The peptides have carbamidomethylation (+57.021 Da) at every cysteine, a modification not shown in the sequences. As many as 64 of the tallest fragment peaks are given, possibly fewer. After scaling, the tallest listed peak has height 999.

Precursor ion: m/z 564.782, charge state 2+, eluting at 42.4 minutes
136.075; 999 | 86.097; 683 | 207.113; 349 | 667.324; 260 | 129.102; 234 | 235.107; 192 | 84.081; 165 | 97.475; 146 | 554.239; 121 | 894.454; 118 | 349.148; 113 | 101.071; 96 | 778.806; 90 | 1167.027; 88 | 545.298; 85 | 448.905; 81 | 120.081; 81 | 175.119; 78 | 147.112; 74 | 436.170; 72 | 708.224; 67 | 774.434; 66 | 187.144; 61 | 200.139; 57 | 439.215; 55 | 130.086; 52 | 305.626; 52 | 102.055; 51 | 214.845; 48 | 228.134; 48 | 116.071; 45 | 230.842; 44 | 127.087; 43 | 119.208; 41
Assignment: YANIIDYEK
Conf.: 99%
Formula: C52H77N11O17
Explained intensity: 74%
Backbone bonds with an ion: 6 of 8
Protein: Poly [ADP-ribose] polymerase (GSPATT00010249001, A0CT98)
Position in protein: 1171-1179
Organism: Paramecium tetraurelia
Measured neutral mass: 1127.549 Da
Order not shown by the fragments: Y1-A2, Y7-E8
Matched peaks: immonium Y (136.075), immonium L/I (86.097), a2 (207.113), y5 (667.324), y1-H2O (129.102), b2 (235.107), immonium K-NH3 (84.081), y4 (554.239), y7 (894.454), b3 (349.148), y1 (147.112), NI-CO internal (200.139), y3 (439.215), y1-NH3 (130.086), immonium E (102.055), NI internal (228.134)

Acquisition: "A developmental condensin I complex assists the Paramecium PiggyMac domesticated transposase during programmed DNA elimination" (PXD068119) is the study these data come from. Sample source (organism): Paramecium tetraurelia. Digestion enzyme: trypsin. The spectra were recorded on timsTOF Pro 2.